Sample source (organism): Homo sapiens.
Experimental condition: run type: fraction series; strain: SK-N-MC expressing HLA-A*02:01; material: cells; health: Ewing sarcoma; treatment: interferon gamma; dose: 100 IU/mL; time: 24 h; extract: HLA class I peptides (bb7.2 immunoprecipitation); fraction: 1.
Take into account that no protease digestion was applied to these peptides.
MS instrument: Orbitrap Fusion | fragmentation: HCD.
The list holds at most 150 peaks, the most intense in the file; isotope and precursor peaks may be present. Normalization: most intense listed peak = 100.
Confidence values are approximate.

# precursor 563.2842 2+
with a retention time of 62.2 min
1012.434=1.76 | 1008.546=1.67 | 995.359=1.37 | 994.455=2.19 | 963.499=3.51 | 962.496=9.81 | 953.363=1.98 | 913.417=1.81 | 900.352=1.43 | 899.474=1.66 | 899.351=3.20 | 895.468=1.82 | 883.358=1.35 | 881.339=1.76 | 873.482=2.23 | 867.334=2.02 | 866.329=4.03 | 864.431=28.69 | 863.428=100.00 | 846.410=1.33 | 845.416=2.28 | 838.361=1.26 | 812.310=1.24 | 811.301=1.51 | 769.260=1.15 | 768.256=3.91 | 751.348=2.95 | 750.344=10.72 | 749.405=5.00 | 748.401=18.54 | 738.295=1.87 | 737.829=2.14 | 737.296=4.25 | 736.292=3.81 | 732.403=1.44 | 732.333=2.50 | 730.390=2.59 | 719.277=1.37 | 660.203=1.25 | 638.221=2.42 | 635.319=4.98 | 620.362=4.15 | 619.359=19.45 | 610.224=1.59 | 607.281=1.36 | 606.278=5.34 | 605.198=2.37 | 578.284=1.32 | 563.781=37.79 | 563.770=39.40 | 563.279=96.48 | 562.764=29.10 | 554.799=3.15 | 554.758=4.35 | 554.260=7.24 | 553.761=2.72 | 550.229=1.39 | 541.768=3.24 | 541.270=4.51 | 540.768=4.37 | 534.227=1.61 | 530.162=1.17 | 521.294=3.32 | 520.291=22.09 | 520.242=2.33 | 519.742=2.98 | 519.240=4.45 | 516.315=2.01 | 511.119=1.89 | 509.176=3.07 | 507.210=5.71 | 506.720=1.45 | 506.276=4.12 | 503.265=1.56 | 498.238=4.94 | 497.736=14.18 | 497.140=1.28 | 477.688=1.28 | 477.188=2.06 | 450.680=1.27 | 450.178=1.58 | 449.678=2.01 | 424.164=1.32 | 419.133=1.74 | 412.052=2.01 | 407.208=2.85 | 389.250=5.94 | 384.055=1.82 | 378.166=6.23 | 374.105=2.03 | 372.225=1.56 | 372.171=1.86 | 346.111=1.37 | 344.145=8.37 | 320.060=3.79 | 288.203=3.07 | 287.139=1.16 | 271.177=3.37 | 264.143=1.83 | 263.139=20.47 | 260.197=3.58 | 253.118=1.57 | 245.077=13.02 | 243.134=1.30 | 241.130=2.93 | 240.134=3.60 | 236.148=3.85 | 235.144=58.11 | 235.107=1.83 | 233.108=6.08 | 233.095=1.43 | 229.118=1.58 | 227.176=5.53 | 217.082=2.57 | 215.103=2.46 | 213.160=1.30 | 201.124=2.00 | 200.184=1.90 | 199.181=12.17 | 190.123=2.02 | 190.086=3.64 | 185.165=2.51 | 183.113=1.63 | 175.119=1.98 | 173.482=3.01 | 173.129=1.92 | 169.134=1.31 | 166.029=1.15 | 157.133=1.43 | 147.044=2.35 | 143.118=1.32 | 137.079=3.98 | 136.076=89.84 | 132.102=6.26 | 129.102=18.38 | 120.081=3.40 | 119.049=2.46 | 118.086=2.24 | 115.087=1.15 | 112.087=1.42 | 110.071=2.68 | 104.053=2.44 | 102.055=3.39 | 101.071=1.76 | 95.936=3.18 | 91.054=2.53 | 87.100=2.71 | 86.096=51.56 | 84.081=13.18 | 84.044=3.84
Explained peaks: 84.04 [imm(E-H2O)], 86.10 [imm(L/I)], 87.10 [imm(L/I) 13C], 102.06 [imm(E)], 104.05 [imm(M)], 112.09 [imm(R-NH3)], 132.10 [y1], 136.08 [imm(Y)], 137.08 [imm(Y) 13C], 201.12 [internal EV-CO], 215.10 [internal VD], 217.08 [internal DE-CO], 229.12 [internal EV], 233.10 [internal MT], 235.14 [a2], 236.15 [a2 13C], 245.08 [internal DE], 263.14 [b2], 264.14 [b2 13C], 271.18 [y2-NH3], 288.20 [y2], 344.15 [internal VDE], 372.23 [y3-NH3], 378.17 [b3], 389.25 [y3], 497.74 [b8++], 498.24 [b8++ 13C], 503.27 [y4-NH3], 507.21 [b4], 520.29 [y4], 521.29 [y4 13C], 578.28 [a5], 606.28 [b5], 607.28 [b5 13C], 619.36 [y5], 620.36 [y5 13C], 730.39 [y6-H2O], 748.40 [y6], 749.41 [y6 13C], 838.36 [b7], 845.42 [y7-H2O], 863.43 [y7], 864.43 [y7 13C], 962.50 [y8], 963.50 [y8 13C]
Peptide call: YVDEVMTRL [secure]
Mods: none; Molecular formula: C49H80N12O16S; Theoretical neutral mass: 1124.5536 Da; Error: +0.2 ppm; Explained intensity: 53%; Bond coverage: 8 of 8; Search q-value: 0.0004; Residues whose order the peaks leave open: none